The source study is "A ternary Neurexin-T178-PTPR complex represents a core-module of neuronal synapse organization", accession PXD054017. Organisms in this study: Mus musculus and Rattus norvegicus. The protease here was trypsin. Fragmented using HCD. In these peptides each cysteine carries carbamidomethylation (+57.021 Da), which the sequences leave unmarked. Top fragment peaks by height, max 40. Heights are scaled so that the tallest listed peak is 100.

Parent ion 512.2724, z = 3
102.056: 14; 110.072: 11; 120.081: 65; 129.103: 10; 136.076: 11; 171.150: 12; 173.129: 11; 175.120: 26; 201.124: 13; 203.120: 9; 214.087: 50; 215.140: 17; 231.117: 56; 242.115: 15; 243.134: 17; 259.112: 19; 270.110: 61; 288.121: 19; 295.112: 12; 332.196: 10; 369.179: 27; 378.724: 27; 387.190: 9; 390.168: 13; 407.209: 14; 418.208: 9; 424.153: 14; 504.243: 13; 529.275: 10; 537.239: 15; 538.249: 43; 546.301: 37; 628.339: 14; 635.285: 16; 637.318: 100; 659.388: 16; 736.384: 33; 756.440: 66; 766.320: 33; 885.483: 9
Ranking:
  FM[Oxidation]ELLEPLNERK [secure]
Modified residues: oxidation on M2 | Monoisotopic mass: 1533.7861 Da | Matched intensity: 30% | Bond coverage: 7 of 11 | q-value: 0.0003 | From protein: Spectrin beta chain (Sptbn1, A6JQC5) | Position in protein: 1467-1478
Assigned peaks: {"y4": 546.301, "y5": 659.388, "y6": 756.440, "y6^2+": 378.724, "y7": 885.483, "b2": 295.112, "b3": 424.153, "b4": 537.239, "y1-H2O": 129.103, "y4-NH3": 529.275, "imm E": 102.056, "imm F": 120.081}